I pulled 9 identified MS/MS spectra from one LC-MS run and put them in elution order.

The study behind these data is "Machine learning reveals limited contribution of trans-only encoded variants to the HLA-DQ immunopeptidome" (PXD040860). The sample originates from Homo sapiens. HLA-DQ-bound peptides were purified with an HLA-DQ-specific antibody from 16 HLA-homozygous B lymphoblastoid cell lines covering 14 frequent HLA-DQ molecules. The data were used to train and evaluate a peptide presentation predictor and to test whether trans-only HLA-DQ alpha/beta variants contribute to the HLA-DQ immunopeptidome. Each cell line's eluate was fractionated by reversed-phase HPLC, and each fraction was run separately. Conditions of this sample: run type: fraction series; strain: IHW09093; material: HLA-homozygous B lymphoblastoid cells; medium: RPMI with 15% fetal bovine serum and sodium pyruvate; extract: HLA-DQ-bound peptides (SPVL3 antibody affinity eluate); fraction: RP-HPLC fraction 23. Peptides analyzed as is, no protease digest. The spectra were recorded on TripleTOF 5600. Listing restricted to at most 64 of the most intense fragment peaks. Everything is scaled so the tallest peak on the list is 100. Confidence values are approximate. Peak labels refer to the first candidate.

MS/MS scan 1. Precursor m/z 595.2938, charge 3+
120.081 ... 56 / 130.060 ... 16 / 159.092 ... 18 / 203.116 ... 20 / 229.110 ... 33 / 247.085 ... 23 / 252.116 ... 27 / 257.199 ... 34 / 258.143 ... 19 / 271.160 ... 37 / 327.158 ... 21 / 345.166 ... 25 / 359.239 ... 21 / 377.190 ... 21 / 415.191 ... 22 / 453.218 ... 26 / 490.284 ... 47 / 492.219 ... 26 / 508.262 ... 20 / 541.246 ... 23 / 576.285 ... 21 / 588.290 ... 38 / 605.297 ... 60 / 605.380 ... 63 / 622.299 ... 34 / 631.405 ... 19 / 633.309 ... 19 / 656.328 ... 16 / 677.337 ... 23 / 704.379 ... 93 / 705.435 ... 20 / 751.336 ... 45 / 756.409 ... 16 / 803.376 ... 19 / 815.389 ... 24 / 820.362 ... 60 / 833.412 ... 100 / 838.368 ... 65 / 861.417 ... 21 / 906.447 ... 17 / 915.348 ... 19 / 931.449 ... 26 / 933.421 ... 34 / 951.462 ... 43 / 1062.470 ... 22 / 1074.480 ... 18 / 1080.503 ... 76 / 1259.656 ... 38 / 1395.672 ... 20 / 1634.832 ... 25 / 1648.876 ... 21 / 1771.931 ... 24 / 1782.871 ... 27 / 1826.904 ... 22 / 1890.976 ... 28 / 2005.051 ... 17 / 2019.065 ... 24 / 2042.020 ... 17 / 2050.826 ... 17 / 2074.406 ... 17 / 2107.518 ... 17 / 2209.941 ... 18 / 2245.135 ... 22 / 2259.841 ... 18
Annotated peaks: 359.239 y3 +ARL, 490.284 y4 +M, 605.297 y5 +D, 704.379 y6 +V, 833.412 y7 +E, 622.299 b5, 751.336 b6 +E, 838.368 b7 +S, 951.462 b8 +L, 1080.503 b9 +E, 588.290 y5-NH3, 508.262 y9-H2O++, 820.362 b7-H2O, 1062.470 b9-H2O
Peptide call: LNHEQESLEVDMARL
How sure: 99%
Matched intensity: 38% | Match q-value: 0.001

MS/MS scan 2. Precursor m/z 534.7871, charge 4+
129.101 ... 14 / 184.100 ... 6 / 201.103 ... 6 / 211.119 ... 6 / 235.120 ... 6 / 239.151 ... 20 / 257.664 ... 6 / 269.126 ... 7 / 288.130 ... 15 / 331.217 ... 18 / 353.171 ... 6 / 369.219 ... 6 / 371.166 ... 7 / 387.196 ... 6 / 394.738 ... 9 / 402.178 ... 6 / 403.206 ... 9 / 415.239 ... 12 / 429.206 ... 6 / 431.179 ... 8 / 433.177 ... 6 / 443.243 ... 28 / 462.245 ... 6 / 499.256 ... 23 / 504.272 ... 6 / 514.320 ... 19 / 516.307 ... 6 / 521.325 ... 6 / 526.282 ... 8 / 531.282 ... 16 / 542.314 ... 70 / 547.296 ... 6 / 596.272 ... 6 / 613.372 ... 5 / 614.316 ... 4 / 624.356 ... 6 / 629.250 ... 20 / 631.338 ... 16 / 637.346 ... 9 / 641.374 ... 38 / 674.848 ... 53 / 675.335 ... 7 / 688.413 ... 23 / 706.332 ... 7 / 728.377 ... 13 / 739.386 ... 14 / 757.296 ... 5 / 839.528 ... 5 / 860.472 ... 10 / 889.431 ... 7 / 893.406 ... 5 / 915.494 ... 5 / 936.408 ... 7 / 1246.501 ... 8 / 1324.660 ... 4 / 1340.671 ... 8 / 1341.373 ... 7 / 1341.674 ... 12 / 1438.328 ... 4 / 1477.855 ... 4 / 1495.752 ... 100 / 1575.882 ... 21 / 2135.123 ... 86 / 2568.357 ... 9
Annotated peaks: 331.217 y2 +RR, 531.282 y8++, 631.338 y10++ +AE, 674.848 y11++ +S, 1495.752 y12 +F, 499.256 y12+++, 443.243 b4, 542.314 b5 +V, 641.374 b6 +V, 526.282 y4-NH3, 915.494 y7-NH3, 739.386 y12-H2O++, 211.119 b2-NH3, 624.356 b6-NH3, 415.239 a4
Peptide call: ARSQVVFSAEELIYPDRR
How sure: 90%
Matched intensity: 46% | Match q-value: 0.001

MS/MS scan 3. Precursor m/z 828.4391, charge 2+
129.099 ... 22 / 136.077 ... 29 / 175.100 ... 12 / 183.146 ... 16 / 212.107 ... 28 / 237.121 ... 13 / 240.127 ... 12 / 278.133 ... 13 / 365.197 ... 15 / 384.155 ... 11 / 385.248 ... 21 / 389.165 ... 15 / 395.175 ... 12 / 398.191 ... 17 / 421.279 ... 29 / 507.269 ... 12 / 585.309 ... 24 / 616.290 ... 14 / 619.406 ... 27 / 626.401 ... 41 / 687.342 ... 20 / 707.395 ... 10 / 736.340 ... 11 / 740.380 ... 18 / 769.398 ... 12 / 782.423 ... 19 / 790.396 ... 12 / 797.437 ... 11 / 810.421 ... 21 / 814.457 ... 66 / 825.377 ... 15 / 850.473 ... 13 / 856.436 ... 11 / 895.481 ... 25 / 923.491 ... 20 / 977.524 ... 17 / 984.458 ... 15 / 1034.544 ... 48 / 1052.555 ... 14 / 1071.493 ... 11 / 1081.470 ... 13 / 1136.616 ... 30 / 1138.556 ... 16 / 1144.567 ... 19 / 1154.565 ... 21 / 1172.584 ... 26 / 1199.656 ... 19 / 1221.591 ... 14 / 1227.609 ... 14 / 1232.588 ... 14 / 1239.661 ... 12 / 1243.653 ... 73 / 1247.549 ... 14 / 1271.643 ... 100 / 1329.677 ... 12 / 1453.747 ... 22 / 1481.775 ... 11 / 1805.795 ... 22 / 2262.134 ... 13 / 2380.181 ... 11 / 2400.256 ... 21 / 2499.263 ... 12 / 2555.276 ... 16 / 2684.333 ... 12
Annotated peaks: 385.248 y4, 585.309 b4, 769.398 b6 +PS, 856.436 b7 +S, 1172.584 b10 +QST, 1271.643 b11 +V, 1481.775 b13 +PI, 1154.565 b10-H2O, 782.423 b14-NH3++, 1243.653 a11
Peptide call: LRWEPSSQSTVPIVG
How sure: 90%
Matched intensity: 24% | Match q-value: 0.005

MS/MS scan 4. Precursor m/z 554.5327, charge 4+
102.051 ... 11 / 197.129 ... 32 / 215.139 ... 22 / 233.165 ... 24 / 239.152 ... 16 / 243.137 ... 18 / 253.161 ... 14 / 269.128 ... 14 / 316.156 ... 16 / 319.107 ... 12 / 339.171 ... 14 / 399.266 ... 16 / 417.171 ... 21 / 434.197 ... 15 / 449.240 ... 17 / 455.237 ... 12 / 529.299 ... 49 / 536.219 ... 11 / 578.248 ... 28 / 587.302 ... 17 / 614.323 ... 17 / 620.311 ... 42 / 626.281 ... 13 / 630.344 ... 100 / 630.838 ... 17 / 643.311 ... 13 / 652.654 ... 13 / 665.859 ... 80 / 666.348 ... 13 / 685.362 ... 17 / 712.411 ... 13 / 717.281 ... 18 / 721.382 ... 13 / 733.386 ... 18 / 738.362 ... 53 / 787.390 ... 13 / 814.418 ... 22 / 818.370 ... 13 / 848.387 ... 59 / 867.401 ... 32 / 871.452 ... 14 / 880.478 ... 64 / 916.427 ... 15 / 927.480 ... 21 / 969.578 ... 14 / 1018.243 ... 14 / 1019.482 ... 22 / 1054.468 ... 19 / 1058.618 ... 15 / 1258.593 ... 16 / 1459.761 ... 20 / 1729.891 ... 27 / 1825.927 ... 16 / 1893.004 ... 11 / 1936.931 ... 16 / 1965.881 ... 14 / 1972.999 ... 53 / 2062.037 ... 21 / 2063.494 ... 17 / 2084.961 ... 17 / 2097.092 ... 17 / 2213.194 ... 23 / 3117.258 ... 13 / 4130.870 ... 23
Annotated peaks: 529.299 y8++, 630.344 y10++ +SD, 665.859 y11++ +A, 1459.761 y12 +E, 787.390 y13++ +N, 1729.891 y14 +R, 620.311 y15+++ +E, 1972.999 y16 +N, 243.137 b2 +EL, 685.362 y5-NH3, 814.418 y6-NH3, 927.480 y7-NH3, 721.382 y12-H2O++, 339.171 b3-H2O, 738.362 b6-H2O, 867.401 b7-H2O, 434.197 b7-H2O++, 215.139 a2, 316.156 int(SDL)
Peptide call: ELNERNEASDLLERLREE
How sure: 90%
Matched intensity: 43% | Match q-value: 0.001

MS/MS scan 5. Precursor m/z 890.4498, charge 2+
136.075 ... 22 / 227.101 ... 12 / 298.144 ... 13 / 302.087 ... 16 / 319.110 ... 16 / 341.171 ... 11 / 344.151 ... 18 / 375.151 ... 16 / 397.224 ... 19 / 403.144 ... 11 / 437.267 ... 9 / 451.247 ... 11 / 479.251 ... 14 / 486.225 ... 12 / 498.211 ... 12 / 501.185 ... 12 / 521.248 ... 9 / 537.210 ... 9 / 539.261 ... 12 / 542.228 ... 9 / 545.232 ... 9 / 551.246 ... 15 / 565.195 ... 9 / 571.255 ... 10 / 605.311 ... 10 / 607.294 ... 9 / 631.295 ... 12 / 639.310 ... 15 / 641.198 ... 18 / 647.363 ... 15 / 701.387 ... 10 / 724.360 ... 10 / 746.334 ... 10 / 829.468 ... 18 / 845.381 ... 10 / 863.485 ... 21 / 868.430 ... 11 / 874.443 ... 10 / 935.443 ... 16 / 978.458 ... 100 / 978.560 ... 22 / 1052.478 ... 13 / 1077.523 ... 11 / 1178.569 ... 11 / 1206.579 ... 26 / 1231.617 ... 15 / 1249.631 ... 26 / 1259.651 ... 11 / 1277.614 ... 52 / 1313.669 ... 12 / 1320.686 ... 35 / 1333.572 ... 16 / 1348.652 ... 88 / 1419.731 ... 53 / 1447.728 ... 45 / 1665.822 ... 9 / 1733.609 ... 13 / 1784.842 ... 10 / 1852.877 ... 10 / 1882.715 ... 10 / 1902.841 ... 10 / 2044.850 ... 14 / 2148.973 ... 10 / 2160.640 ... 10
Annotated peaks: 978.458 b8, 1077.523 b9 +V, 539.261 b9++, 1206.579 b10 +E, 1277.614 b11 +A, 639.310 b11++, 1348.652 b12 +A, 1447.728 b13 +V, 724.360 b13++, 1419.731 a13, 136.075 imm Y
Peptide call: IRQNYSTDVEAAVNSL
How sure: 90%
Matched intensity: 38% | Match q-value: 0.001

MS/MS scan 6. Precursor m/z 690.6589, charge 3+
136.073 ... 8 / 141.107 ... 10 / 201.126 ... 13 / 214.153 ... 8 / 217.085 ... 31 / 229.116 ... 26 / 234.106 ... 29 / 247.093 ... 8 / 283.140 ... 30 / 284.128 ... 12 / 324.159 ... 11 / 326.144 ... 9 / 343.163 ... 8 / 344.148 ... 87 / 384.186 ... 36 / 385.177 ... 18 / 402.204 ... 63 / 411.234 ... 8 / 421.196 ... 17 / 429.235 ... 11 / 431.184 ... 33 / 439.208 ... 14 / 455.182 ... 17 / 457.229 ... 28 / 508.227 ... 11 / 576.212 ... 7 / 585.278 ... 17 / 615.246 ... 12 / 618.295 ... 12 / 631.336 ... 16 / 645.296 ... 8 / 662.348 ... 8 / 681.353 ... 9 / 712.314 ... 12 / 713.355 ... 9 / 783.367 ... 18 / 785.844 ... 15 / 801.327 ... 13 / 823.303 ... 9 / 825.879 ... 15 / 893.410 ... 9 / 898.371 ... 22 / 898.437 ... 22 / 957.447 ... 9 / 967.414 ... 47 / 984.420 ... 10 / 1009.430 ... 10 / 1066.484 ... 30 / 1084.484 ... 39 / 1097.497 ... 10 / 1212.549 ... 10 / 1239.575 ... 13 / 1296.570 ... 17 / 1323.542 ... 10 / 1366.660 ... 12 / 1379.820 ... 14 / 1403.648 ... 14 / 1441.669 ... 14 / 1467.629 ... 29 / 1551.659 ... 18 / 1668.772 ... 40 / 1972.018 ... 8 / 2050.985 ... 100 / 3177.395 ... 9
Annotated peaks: 234.106 y2 +NT, 402.204 y4 +PA, 229.116 b2 +LD, 344.148 b3 +D, 457.229 b4 +L, 585.278 b5 +Q, 1239.575 b10, 1668.772 b15, 217.085 y2-NH3, 384.186 y4-H2O, 385.177 y4-NH3, 1551.659 b14-H2O, 825.879 b15-H2O++, 201.126 a2, 429.235 a4, 283.140 int(PAN), 421.196 int(PWH), 508.227 int(PWHS), 712.314 int(PWHSFG)
Peptide call: LDDLQPWHSFGADSVPANT
How sure: 90%
Matched intensity: 42% | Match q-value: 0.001

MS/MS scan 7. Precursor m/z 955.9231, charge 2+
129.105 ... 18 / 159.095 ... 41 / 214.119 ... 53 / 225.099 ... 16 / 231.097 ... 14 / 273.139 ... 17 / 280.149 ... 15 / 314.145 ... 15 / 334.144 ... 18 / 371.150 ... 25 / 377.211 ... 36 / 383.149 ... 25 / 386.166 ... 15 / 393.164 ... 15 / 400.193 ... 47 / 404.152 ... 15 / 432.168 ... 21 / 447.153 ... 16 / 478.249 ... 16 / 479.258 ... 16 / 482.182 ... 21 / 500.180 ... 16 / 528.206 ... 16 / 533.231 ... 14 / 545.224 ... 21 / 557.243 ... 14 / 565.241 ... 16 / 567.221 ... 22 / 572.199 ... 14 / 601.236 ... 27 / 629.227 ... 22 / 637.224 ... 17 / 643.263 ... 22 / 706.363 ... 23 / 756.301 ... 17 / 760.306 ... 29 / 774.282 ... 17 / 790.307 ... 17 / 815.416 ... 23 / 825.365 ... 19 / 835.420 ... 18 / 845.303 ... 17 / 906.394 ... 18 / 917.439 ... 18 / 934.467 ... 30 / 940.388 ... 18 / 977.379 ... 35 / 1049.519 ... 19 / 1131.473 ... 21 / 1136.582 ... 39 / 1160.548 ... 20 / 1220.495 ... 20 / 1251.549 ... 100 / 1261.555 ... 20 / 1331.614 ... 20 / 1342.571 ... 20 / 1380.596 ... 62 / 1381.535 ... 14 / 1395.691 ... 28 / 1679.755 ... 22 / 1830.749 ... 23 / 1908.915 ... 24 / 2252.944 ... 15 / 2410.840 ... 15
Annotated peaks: 478.249 y4, 706.363 y6 +DL, 835.420 y7 +E, 934.467 y8 +V, 1049.519 y9 +D, 1251.549 y11 +DS, 1380.596 y12 +E, 906.394 y15++ +NWM, 214.119 b2 +VN, 400.193 b3 +W, 977.379 b8, 231.097 y2-H2O, 917.439 y8-NH3, 643.263 b5-NH3, 845.303 b7-NH3, 432.168 int(NWM)
Peptide call: VNWMEDSDVEDLTKET
How sure: 99%
Matched intensity: 35% | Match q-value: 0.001

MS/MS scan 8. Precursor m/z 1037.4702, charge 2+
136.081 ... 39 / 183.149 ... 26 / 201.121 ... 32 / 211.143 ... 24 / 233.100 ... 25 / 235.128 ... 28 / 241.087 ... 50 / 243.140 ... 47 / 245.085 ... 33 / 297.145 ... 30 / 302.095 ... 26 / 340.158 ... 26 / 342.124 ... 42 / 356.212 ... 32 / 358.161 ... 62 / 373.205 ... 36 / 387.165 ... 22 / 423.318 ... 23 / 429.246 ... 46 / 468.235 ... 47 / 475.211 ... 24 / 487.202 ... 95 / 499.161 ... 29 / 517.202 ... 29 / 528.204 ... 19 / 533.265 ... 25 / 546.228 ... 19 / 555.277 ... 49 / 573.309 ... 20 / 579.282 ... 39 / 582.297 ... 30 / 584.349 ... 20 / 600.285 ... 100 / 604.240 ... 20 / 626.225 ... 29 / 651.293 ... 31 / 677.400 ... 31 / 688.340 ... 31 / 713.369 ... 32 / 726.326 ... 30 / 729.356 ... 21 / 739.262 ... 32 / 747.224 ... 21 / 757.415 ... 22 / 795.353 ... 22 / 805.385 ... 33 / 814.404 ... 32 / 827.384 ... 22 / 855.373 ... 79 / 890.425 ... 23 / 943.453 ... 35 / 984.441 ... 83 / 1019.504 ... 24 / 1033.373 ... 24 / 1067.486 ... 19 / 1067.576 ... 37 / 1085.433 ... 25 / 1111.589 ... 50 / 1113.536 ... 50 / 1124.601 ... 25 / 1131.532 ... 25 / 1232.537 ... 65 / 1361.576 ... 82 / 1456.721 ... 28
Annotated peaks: 358.161 b3 +EDI, 487.202 b4 +E, 600.285 b5 +I, 713.369 b6 +I
Peptide call: EDIEIIPIQEEEEEETE
How sure: 90%
Matched intensity: 13% | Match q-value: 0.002

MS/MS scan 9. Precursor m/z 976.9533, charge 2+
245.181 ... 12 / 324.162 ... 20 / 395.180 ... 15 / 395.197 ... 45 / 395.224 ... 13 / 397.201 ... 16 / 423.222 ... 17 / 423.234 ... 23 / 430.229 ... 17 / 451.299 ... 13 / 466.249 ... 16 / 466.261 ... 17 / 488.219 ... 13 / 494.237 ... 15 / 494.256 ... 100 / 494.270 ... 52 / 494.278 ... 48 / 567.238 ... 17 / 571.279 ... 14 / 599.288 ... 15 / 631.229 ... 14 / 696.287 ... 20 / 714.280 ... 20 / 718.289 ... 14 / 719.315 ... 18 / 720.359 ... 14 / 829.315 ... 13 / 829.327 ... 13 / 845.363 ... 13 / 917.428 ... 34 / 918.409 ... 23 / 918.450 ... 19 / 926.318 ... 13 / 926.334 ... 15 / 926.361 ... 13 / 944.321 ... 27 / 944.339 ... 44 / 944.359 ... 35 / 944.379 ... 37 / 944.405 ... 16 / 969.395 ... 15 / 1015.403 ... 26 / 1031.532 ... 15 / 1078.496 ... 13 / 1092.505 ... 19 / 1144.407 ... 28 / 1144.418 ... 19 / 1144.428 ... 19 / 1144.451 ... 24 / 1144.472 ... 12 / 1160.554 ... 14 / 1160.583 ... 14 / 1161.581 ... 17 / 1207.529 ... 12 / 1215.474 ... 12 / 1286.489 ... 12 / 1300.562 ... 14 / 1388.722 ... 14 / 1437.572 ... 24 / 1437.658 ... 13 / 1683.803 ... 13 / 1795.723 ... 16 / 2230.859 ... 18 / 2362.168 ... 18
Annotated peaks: 245.181 y2 +IL, 395.197 b4, 494.256 b5 +V, 720.359 b7 +PE, 1092.505 b11, 1207.529 b12 +D, 1437.572 b14 +DD, 466.261 a5
Peptide call: APPEVPESGDLDDDAEAIL
How sure: 90%
Matched intensity: 19% | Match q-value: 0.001